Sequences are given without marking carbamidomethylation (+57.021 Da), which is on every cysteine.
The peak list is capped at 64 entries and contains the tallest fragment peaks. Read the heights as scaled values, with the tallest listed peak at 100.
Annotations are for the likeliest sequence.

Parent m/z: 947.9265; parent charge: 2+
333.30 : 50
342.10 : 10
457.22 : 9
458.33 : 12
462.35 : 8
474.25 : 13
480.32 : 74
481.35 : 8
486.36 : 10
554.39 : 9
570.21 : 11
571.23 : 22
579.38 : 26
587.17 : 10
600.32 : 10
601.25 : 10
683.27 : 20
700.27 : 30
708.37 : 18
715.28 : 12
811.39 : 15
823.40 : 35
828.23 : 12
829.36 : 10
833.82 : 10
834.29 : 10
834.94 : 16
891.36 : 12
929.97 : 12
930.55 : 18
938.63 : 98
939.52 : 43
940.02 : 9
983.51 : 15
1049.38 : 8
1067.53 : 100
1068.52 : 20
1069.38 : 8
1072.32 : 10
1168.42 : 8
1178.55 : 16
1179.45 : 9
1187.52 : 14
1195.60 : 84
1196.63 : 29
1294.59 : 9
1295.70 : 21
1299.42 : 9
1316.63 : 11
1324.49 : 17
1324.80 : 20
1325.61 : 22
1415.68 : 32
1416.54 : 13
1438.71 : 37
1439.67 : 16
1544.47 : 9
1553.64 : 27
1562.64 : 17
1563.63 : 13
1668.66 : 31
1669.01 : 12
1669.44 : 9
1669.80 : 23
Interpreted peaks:
333.30,y(3) +SVK
480.32,y(4) +F
579.38,y(5) +V
708.37,y(6) +E
823.40,y(7) +D
938.63,y(8) +D
1067.53,y(9) +E
1195.60,y(10) +Q
1324.80,y(11) +E
1438.71,y(12) +N
1553.64,y(13) +D
1668.66,y(14) +D
834.94,y(14)++
891.36,y(15)++ +I
342.10,b(3) +IID
457.22,b(4) +D
571.23,b(5) +N
700.27,b(6) +E
828.23,b(7) +Q
1072.32,b(9) +ED
1187.52,b(10) +D
1316.63,b(11) +E
1415.68,b(12) +V
1562.64,b(13) +F
462.35,y(4)-H2O
1049.38,y(9)-H2O
1178.55,y(10)-NH3
554.39,b(5)-NH3
683.27,b(6)-NH3
811.39,b(7)-NH3
1299.42,b(11)-NH3
481.35,y(4) iso1
939.52,y(8) iso1
1068.52,y(9) iso1
1179.45,y(10)-NH3 iso1
1196.63,y(10) iso1
1416.54,b(12) iso1
1439.67,y(12) iso1
1563.63,b(13) iso1
Match: IIDDNEQEDDEVFSVK
Certainty: very strong
Formula: C80H123N19O34
Monoisotopic mass: 1893.8480 Da
Error: -5.0 ppm
Backbone bonds with an ion: 13 of 15
Neutral mass: 1893.838 Da
Residues the ladder does not order: S14-K16

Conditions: Organism of origin: Prymnesium parvum. Bottom-up label-free proteomics of the haptophyte alga Prymnesium parvum strain 12B1, aimed at finding tryptic peptides that confirm expression of the putative giant PKZILLA polyketide synthase proteins. One cell pellet was digested and injected three times as technical replicates. Sample details: strain: 12B1; material: lyophilized cell pellet; extract: tryptic peptides (urea/SDS lysate). Cleaved with trypsin. The instrument in this experiment was Orbitrap Fusion; ions were fragmented by CID. Fragment tolerance: 0.5 m/z.